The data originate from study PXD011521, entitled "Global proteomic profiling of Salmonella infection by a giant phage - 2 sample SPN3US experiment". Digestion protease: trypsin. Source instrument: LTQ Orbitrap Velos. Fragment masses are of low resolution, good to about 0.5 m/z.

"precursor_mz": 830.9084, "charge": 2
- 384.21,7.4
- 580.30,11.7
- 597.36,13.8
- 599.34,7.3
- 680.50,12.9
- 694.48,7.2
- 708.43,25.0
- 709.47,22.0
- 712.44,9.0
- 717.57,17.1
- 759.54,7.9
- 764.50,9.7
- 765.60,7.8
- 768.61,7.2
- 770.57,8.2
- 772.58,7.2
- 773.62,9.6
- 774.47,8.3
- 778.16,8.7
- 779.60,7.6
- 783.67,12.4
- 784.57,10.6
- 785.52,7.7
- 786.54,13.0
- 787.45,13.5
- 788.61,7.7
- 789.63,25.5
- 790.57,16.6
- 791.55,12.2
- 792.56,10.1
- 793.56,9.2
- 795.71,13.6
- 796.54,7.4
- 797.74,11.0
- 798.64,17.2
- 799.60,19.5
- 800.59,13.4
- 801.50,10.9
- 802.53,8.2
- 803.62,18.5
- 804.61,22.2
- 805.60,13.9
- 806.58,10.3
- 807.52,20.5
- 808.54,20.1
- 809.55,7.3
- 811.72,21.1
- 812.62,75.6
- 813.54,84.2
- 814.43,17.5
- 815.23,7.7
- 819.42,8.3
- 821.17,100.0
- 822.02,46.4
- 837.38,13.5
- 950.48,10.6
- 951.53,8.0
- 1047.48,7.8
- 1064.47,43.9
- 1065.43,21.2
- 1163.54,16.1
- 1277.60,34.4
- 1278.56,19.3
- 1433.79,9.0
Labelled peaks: 837.38 y6, 950.48 y7, 1064.47 y8, 1163.54 y9, 1277.60 y10, 1433.79 y12, 717.57 y12²⁺, 384.21 b4, 597.36 b6, 819.42 y6-H2O, 1047.48 y8-NH3, 580.30 b6-NH3, 694.48 b7-NH3, 807.52 b8-NH3, 708.43 y5 or y12-H2O²⁺, 951.53 y7 M+1, 1065.43 y8 M+1, 1278.56 y10 M+1
Best candidate: NLGVNVNLENQEW[Trp->Kynurenin]K, probability 85%
Formula: C71H113N21O25
Explained intensity: 26%
Bonds covered: 6 of 13
Observed mass: 1659.802 Da
Order not fixed by the main ion series: N1-L2, G3-V4, E9-K14